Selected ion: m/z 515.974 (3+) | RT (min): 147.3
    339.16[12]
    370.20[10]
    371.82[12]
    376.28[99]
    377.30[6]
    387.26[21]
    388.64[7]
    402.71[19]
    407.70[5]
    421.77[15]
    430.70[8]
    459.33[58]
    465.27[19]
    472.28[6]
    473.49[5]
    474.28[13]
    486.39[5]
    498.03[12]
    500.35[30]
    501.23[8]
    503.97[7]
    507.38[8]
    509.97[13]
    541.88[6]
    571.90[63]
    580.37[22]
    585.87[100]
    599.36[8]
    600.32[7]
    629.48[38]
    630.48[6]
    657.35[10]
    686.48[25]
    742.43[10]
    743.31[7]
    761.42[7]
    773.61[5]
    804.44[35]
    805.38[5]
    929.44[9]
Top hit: [TMT6plex]-LSEDSVSVLVLR
Confidence: 98%
Competing matches: nothing close
Mods: a TMT 6/10/11-plex tag on the N-terminus
Molecular formula: C65[13C]4H121N16[15N]O22
Calculated monoisotopic mass: 1544.8977 Da
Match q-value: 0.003
Protein match: Kinetochore-associated protein 1 (KNTC1, P50748)
Observed mass: 1544.900 Da
Ions assigned: y3-NH3 at 370.20 | y3 at 387.26 | b6-H2O++ at 421.77 | b6++ at 430.70 | b7-H2O++ at 465.27 | b7++ at 474.28 | y4 at 500.35 | y4 iso1 at 501.23 | precursor-H2O+++ at 509.97 | b9++ at 580.37 | y5 at 599.36 | y6 or b11++ at 686.48 | b5 at 761.42 | b7-H2O at 929.44

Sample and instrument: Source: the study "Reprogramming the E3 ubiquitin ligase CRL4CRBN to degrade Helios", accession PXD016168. The sample under study is from Homo sapiens. Sample conditions: run type: fraction series; strain: Jurkat; material: cells; health: T-cell acute lymphoblastic leukemia cell line; time: 4 hours; tmt channels: vehicle (DMSO) x3, ALV1 1 µM, ALV2 1 µM; fraction: 5. Protease used: trypsin. Fragmentation by CID; spectra measured on Orbitrap Fusion Lumos. Fragments were measured at unit resolution, so match them within 0.5 m/z.